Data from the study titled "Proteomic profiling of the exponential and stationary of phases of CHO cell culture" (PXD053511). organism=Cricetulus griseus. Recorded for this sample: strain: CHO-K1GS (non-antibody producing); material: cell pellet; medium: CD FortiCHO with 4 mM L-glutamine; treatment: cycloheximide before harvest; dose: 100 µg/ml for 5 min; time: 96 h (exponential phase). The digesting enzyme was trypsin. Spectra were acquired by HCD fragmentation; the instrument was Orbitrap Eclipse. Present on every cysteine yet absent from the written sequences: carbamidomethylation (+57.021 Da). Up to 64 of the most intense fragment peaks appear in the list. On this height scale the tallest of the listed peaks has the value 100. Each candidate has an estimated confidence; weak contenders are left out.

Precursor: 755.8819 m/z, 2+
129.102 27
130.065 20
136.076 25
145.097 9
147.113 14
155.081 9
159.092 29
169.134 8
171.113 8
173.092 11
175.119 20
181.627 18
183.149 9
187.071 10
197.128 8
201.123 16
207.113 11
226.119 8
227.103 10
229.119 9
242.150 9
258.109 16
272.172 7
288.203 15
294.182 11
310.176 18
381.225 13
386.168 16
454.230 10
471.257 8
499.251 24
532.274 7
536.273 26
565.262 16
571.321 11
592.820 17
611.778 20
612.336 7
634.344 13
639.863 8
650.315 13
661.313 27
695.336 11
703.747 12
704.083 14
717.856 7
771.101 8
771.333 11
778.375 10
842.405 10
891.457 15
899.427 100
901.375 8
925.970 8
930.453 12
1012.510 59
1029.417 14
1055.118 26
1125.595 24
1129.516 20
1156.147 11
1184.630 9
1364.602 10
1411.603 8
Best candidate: AGEQLIGFYDEIR
Confidence in the match: near certain, 99%
Calculated monoisotopic mass: 1509.7464 Da
Error: +1.9 ppm
Cleavages seen: 9 of 12
Measured neutral mass: 1509.749 Da
Residues whose order the peaks leave open: A1-E3, D10-E11
Marked peaks:
* 136.076 = immonium Y
* 175.119 = y1
* 258.109 = b3
* 288.203 = y2
* 386.168 = b4
* 471.257 = a5
* 499.251 = b5
* 532.274 = y4
* 612.336 = b6
* 695.336 = y5
* 842.405 = y6
* 899.427 = y7
* 1012.510 = y8
* 1125.595 = y9